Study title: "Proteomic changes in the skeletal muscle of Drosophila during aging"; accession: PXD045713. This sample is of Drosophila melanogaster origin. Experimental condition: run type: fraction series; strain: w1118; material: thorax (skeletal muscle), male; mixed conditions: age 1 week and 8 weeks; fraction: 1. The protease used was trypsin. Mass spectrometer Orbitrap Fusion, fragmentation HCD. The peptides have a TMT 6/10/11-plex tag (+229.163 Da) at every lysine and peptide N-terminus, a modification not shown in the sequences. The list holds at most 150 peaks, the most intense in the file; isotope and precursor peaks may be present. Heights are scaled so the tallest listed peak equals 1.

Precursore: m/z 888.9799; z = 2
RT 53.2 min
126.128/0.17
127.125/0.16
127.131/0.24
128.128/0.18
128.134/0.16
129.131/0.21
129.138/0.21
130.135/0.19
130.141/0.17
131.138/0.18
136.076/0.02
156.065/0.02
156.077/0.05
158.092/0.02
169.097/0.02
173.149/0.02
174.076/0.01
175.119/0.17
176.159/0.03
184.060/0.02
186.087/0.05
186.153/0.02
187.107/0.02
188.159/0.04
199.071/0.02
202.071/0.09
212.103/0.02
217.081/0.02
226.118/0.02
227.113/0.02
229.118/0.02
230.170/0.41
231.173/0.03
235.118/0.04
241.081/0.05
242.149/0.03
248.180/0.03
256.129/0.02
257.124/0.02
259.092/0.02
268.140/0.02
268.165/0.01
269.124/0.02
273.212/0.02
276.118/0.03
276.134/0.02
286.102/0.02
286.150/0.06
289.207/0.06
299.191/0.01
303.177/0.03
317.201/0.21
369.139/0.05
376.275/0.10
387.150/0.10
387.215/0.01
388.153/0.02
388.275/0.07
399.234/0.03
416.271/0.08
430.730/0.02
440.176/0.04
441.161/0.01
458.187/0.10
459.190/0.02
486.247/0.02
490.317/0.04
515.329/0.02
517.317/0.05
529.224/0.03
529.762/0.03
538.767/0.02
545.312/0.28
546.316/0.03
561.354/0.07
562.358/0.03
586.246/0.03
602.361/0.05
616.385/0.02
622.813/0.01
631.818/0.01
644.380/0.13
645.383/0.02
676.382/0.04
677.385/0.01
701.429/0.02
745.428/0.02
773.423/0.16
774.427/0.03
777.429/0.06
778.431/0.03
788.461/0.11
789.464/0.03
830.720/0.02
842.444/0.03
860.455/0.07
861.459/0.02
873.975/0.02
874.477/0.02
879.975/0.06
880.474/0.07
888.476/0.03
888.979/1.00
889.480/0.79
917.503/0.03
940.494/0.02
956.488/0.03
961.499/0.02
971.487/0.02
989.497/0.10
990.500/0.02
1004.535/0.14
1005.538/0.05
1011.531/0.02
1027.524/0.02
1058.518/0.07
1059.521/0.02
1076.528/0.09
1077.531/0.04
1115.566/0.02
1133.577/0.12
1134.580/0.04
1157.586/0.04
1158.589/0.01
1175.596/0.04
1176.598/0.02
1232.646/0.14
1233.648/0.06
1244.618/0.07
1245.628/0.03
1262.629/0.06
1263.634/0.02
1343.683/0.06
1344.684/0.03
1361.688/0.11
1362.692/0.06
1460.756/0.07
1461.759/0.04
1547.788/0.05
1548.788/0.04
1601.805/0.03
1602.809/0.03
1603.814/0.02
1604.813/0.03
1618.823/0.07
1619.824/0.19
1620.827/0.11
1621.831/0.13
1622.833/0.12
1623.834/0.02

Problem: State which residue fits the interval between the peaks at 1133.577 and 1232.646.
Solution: The residue matching the gap of 99.069 is valine (V), residue mass 99.068.

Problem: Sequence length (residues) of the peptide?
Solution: A total of 14 residues.

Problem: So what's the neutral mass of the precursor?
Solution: Subtract 1.00728 from the m/z and multiply the result by 2: 1775.945 Da.

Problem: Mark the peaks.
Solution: 175.119: y(1) | 303.177: y(2) | 515.329: y(4) | 602.361: y(5) | 701.429: y(6) | 788.461: y(7) | 917.503: y(8) | 1004.535: y(9) | 1133.577: y(10) | 1232.646: y(11) | 1460.756: y(13) | 317.201: b(1) | 416.271: b(2) | 545.312: b(3) | 644.380: b(4) | 773.423: b(5) | 860.455: b(6) | 989.497: b(7) | 1076.528: b(8) | 1175.596: b(9) | 1262.629: b(10) | 1361.688: b(11) | 158.092: y(1)-NH3 | 286.150: y(2)-NH3 | 399.234: y(3)-NH3 | 1115.566: y(10)-H2O | 842.444: b(6)-H2O | 971.487: b(7)-H2O | 1058.518: b(8)-H2O | 1157.586: b(9)-H2O | 1244.618: b(10)-H2O | 1343.683: b(11)-H2O | 289.207: a(1) | 388.275: a(2) | 517.317: a(3) | 616.385: a(4) | 745.428: a(5) | 961.499: a(7) | 879.975: parent-H2O++ | 888.979: parent++ | 169.097: internal-SV-H2O | 187.107: internal-SV | 199.071: internal-ES-H2O | 217.081: internal-ES | 229.118: internal-VE | 242.149: internal-IQ | 230.170: tag ion | 126.128: reporter | 127.125: reporter | 127.131: reporter | 128.128: reporter | 128.134: reporter | 129.131: reporter | 129.138: reporter | 130.135: reporter | 130.141: reporter | 131.138: reporter | 231.173: tag ion isotope | 546.316: b(3) isotope | 645.383: b(4) isotope | 774.427: b(5) isotope | 789.464: y(7) isotope | 861.459: b(6) isotope | 880.474: parent-H2O++ isotope | 889.480: parent++ isotope | 990.500: b(7) isotope | 1005.538: y(9) isotope | 1059.521: b(8)-H2O isotope | 1077.531: b(8) isotope | 1134.580: y(10) isotope | 1158.589: b(9)-H2O isotope | 1176.598: b(9) isotope | 1233.648: y(11) isotope | 1245.628: b(10)-H2O isotope | 1263.634: b(10) isotope | 1344.684: b(11)-H2O isotope | 1362.692: b(11) isotope | 1461.759: y(13) isotope

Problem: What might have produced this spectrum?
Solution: SVEVESESVSVIQR (0.99)